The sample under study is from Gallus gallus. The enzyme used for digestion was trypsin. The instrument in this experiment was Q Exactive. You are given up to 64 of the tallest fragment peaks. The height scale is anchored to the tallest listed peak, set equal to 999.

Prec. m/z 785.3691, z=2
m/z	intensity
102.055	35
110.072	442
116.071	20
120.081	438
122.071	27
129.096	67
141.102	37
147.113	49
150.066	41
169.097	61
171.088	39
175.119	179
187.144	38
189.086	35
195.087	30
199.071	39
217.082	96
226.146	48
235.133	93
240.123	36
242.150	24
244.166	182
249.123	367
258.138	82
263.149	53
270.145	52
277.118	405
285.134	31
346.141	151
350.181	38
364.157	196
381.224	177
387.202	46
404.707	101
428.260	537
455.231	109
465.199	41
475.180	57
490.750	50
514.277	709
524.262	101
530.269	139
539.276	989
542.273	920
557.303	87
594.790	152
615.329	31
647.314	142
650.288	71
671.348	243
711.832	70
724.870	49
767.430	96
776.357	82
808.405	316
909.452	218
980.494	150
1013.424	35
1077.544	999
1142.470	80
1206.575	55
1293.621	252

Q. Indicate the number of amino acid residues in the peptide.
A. It has 14 residues.

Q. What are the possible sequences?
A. FESEPATHNEPGVR
Confidence: 0.99

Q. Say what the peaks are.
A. {"102.055": "immonium E", "110.072": "immonium H", "120.081": "immonium F", "141.102": "int. PA-CO", "169.097": "int. PA", "175.119": "y1", "189.086": "int. ES-CO", "199.071": "int. ES-H2O", "217.082": "int. ES", "249.123": "a2", "270.145": "int. PAT", "277.118": "b2", "346.141": "b3-H2O", "404.707": "y7^2+", "428.260": "y4", "455.231": "y8^2+", "475.180": "b4-H2O", "490.750": "y9^2+", "530.269": "y10-H2O^2+", "539.276": "y10^2+", "557.303": "y5", "594.790": "y11-H2O^2+", "647.314": "y12^2+", "650.288": "int. PATHNE", "671.348": "y6", "711.832": "y13^2+", "776.357": "parent-H2O^2+", "808.405": "y7", "909.452": "y8", "980.494": "y9", "1013.424": "b9", "1077.544": "y10", "1142.470": "b10", "1206.575": "y11", "1293.621": "y12"}

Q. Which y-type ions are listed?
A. y1, y4, y5, y6, y7, y8, y9, y10, y11, y12 and y13.